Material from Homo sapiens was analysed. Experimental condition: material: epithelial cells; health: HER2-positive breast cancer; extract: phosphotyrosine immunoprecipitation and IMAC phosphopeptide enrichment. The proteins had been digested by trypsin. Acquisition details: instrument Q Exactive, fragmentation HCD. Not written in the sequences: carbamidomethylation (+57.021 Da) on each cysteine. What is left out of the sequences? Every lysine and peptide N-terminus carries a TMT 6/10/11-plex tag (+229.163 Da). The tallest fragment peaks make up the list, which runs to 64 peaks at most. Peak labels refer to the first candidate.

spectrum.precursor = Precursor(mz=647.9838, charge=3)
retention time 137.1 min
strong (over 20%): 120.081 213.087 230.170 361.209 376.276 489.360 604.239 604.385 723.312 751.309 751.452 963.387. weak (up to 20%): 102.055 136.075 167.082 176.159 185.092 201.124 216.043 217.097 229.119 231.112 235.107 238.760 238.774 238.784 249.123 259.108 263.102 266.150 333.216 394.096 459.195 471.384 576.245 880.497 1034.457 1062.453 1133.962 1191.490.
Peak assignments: y1 +K = 376.276, y2 +I = 489.360, y3 +D = 604.385, y4 +F = 751.452, y5 +E = 880.497, b1 +M = 361.209, b2 +Y(ph) = 604.239, b3 +F = 751.309, b5 +PD = 963.387, b6 +V = 1062.453, b7 +E = 1191.490, a1 = 333.216, a2 = 576.245, a3 = 723.312, a6 = 1034.457, int. PD-CO = 185.092, int. VE-CO = 201.124, int. PD = 213.087, int. VE = 229.119, int. FD-CO = 235.107, int. FD = 263.102, imm. E = 102.055, imm. F = 120.081, imm. Y = 136.075, imm. Y(ph) = 216.043, cleaved tag = 230.170
Possible identities:
1) MY(ph)FPDVEFDIK, probability 99%
PTMs: phosphorylation on Y2 | Formula: C83[13C]8H135N14[15N]2O26PS | Error: -5.4 ppm | Cleavages seen: 9 of 10 | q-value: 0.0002 | Protein match: Neuroblast differentiation-associated protein AHNAK (AHNAK, Q09666) | Species: Homo sapiens | Order not fixed by the main ion series: P4-D5